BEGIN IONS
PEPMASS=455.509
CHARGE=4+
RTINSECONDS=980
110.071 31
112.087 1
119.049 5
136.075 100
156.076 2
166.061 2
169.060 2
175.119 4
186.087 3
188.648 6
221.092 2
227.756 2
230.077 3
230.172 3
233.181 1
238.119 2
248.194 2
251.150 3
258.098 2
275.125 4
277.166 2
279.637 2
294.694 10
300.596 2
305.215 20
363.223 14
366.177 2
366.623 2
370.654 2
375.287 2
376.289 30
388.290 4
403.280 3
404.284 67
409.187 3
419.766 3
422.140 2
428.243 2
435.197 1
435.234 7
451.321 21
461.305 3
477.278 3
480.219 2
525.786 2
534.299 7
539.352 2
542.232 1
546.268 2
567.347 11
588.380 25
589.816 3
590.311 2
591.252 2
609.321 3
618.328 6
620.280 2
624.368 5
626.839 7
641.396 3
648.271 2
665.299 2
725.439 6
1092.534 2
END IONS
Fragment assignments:
451.32: y1 +K(tmtpro)
588.38: y2 +H
294.69: y2++
725.44: y3 +H
363.22: y3++
419.77: y4++ +I
477.28: y5++ +D
534.30: y6++ +N
626.84: y8++ +GQ
404.28: b1 +(tmtpro)-V
567.35: b2 +Y
624.37: b3 +G
525.79: y6-NH3++
589.82: y7-NH3++
618.33: y8-NH3++
376.29: a1
539.35: a2
186.09: internal GQ
221.09: internal YG
230.08: internal ND
251.15: internal IH
275.13: internal HH
366.18: internal DIH
480.22: internal NDIH
110.07: imm H
136.08: imm Y
305.22: tag ion
Peptide: (tmtpro)-VYGQNDIHHK(tmtpro)
How sure: 0.99
Modifications: a TMTpro tag on the N-terminus and a TMTpro tag on K10
Molecular formula: C69[13C]14H129N19[15N]4O22
Bonds covered: 9 of 9
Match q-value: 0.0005
Protein: Ras GTPase-activating protein-binding protein 2 (G3BP2, Q9UN86)
Protein positions: 55-64
Protein's organism: Homo sapiens
Precursor neutral mass: 1818.007 Da
Cleavage: one end was not made by the enzyme
Order taken from the database: none

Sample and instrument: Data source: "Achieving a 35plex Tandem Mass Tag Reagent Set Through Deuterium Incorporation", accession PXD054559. Species sampled: Homo sapiens. Experimental condition: material: cells. Protease for the digest: trypsin. Dissociation method: HCD.